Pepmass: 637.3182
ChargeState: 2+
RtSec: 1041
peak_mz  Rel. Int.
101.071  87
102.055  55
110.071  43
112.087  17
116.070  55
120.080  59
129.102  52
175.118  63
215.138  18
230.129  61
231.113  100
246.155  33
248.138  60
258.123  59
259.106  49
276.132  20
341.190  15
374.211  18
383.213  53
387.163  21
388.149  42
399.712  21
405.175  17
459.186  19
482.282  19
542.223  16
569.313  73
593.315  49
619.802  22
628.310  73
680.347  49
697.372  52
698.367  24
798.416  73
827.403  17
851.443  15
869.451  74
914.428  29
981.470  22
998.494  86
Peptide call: QFEATQSVHAR - 99%
Calculated mass: 1272.6211 Da
Share of listed intensity explained: 73%
Backbone bonds with an ion: 9 of 10
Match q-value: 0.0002
Protein: Putative regulatory protein FmdB zinc ribbon domain-containing protein (NITMOv2_1099, A0A0K2G9B5)
Residues: 14-24
Stretches of unproven order: Q1-F2
Labelled peaks: a(1)+ at 101.071; imm(E) at 102.055; imm(H) at 110.071; imm(R-NH3) at 112.087; imm(F) at 120.080; y(1)+ at 175.118; y(2)+ at 246.155; a(2)+ at 248.138; b(2)-H2O+ at 258.123; b(2)-NH3+ at 259.106; b(2)+ at 276.132; y(3)+ at 383.213; b(3)-H2O+ at 387.163; b(3)-NH3+ at 388.149; y(7)++ at 399.712; b(3)+ at 405.175; b(4)-NH3+ at 459.186; y(4)+ at 482.282; y(5)+ at 569.313; parent-H2O++ at 628.310; y(6)-NH3+ at 680.347; y(6)+ at 697.372; y(7)+ at 798.416; y(8)-H2O+ at 851.443; y(8)+ at 869.451; y(9)-NH3+ at 981.470; y(9)+ at 998.494

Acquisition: Source species: Nitrospira moscoviensis. Recorded for this sample: run type: fraction series; strain: M-1; genome: NZ_CP011801.1; material: cells; medium: NOB mineral salts medium with nitrite; setting: membrane bioreactor, steady state; extract: soluble protein fraction, high pH reversed-phase fractionated; fraction: high pH fraction 3. The protease used was trypsin. Acquisition was done on Q Exactive.